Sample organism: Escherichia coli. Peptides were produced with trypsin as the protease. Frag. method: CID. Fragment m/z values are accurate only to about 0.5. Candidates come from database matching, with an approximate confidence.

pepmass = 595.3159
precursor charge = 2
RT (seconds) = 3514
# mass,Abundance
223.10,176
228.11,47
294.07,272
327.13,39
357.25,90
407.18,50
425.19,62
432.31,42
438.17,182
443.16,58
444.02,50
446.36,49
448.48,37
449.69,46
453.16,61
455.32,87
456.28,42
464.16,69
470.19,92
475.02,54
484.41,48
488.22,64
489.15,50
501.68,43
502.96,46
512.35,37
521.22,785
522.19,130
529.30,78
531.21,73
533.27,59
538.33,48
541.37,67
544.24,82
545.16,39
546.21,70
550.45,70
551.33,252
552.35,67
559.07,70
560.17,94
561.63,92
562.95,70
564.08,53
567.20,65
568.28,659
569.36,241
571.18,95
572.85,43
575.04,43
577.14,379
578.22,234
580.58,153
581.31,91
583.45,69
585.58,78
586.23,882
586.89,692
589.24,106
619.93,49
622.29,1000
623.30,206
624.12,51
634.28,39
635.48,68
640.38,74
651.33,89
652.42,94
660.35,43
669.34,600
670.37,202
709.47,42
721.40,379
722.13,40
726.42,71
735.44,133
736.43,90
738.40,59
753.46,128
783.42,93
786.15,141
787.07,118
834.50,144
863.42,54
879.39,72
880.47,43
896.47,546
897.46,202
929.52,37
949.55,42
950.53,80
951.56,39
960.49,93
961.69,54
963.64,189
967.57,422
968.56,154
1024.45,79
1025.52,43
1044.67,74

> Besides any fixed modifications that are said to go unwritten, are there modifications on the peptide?
Yes. Modification entry: oxidation on M12.

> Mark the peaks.
223.10 y(2)
294.07 y(3)
407.18 y(4)
464.16 y(5)
521.22 y(6)
622.29 y(7)
735.44 y(8)
863.42 y(9)
327.13 b(3)
455.32 b(4)
568.28 b(5)
669.34 b(6)
726.42 b(7)
783.42 b(8)
896.47 b(9)
967.57 b(10)
438.17 b(4)-NH3
551.33 b(5)-NH3
651.33 b(6)-H2O
652.42 b(6)-NH3
709.47 b(7)-NH3
879.39 b(9)-NH3
949.55 b(10)-H2O
950.53 b(10)-NH3
586.23 precursor-H2O++
522.19 y(6) isotope
552.35 b(5)-NH3 isotope
569.36 b(5) isotope
623.30 y(7) isotope
670.37 b(6) isotope
880.47 b(9)-NH3 isotope
897.46 b(9) isotope
951.56 b(10)-NH3 isotope
968.56 b(10) isotope

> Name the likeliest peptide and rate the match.
VINQLTGGLAGM(ox)
How sure: 0.99

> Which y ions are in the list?
y2, y3, y4, y5, y6, y7, y8 and y9.

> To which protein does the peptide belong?
Dihydrolipoyl dehydrogenase (lpdA, P0A9P2), residues 93 to 104.

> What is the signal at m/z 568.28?
At m/z 568.28: b(5), corresponding to the first 5 residues (VINQL), charge 1+.

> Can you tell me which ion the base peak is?
That peak, m/z 622.29, is y(7): the last 7 residues (TGGLAGM), charge 1+.